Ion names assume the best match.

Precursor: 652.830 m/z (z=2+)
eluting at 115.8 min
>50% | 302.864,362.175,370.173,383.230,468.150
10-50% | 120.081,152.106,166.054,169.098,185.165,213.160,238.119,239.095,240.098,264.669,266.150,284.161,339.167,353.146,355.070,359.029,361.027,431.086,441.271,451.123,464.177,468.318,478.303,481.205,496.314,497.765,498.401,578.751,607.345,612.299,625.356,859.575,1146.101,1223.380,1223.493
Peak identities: 468.15 = y4+, 213.16 = b2+ +VI, 496.31 = b5+ +PSV, 370.17 = y4-H3PO4+, 451.12 = y4-NH3+, 612.30 = y6-H3PO4+, 478.30 = b5-H2O+, 185.17 = a2+, 468.32 = a5+, 266.15 = internal PSV-H2O, 284.16 = internal PSV, 383.23 = internal PSVV, 441.27 = internal VVIE, 625.36 = internal PSVVIE
Best hit: VIPSVVIEPAS(ph)N, probability 90%
PTMs: phosphorylation on S11
Calculated mass: 1303.6425 Da
Bonds covered: 3 of 11
Measured neutral mass: 1303.645 Da
Specificity: one end was not made by the enzyme

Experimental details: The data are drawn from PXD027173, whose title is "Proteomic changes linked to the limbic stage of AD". Sample origin: Homo sapiens. Conditions of this sample: material: brain tissue, entorhinal cortex; clinical group: Alzheimer's disease (Braak stage III-IV); extract: Fe(III)-IMAC phosphopeptide enrichment. The sample was digested using trypsin. Run on Q Exactive HF, fragmented with HCD.